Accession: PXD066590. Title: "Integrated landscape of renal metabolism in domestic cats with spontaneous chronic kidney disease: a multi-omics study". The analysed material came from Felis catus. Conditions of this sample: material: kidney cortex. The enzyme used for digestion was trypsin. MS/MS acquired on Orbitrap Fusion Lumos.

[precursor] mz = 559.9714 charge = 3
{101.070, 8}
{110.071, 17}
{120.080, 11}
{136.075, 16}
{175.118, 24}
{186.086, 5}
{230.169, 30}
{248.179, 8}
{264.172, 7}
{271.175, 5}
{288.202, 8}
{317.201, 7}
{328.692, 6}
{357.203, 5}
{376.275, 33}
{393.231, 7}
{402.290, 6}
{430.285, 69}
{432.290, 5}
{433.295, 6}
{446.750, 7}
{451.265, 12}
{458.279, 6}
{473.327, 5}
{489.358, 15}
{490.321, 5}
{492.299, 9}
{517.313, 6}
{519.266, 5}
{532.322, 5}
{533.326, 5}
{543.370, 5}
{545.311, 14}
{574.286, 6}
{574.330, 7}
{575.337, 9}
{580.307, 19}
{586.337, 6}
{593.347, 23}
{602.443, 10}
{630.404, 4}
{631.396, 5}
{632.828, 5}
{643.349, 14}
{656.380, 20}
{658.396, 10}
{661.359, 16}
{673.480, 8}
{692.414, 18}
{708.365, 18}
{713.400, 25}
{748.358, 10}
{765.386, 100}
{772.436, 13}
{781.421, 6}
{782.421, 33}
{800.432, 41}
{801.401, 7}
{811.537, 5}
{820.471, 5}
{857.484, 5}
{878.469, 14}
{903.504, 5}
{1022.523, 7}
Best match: [+229.1629]-SLPEGSLGQEYLR
ID confidence: firm, 99%
Formula: C71[13C]4H121N18[15N]O24 | Monoisotopic mass: 1676.8936 Da | Backbone bonds with an ion: 11 of 12 | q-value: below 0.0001 | Protein: Ubiquinone biosynthesis protein COQ4 homolog, mitochondrial (COQ4, A0ABI7YN99) | Location: 117-129 | Observed mass: 1676.892 Da | Order not shown by the fragments: P3-E4
Interpreted peaks:
{101.070, 8} [Imm-Q]
{110.071, 17} [?]
{120.080, 11} [?]
{136.075, 16} [Imm-Y]
{175.118, 24} [y1]
{186.086, 5} [internal GQ]
{230.169, 30} [whole tag]
{248.179, 8} [?]
{264.172, 7} [?]
{271.175, 5} [y2-NH3]
{288.202, 8} [y2]
{317.201, 7} [b1]
{328.692, 6} [?]
{357.203, 5} [?]
{376.275, 33} [?]
{393.231, 7} [?]
{402.290, 6} [a2]
{430.285, 69} [b2]
{432.290, 5} [?]
{433.295, 6} [?]
{446.750, 7} [?]
{451.265, 12} [y3]
{458.279, 6} [?]
{473.327, 5} [?]
{489.358, 15} [?]
{490.321, 5} [?]
{492.299, 9} [?]
{517.313, 6} [?]
{519.266, 5} [?]
{532.322, 5} [?]
{533.326, 5} [?]
{543.370, 5} [?]
{545.311, 14} [?]
{574.286, 6} [?]
{574.330, 7} [?]
{575.337, 9} [?]
{580.307, 19} [y4]
{586.337, 6} [?]
{593.347, 23} [?]
{602.443, 10} [?]
{630.404, 4} [?]
{631.396, 5} [?]
{632.828, 5} [?]
{643.349, 14} [?]
{656.380, 20} [b4]
{658.396, 10} [?]
{661.359, 16} [?]
{673.480, 8} [?]
{692.414, 18} [?]
{708.365, 18} [y5]
{713.400, 25} [b5]
{748.358, 10} [y6-NH3]
{765.386, 100} [y6]
{772.436, 13} [a6]
{781.421, 6} [?]
{782.421, 33} [b6-H2O]
{800.432, 41} [b6]
{801.401, 7} [?]
{811.537, 5} [?]
{820.471, 5} [?]
{857.484, 5} [?]
{878.469, 14} [y7]
{903.504, 5} [?]
{1022.523, 7} [y9]
Likely co-fragmented peptide: [+229.1629]-LDSLQDTGIDHHALLK[+229.1629] (4+, m/z 559.32): y1 at 376.28, b2 at 458.28, y2 at 489.36, b3 at 545.31, y3 at 602.44, b4 at 658.40, y4 at 673.48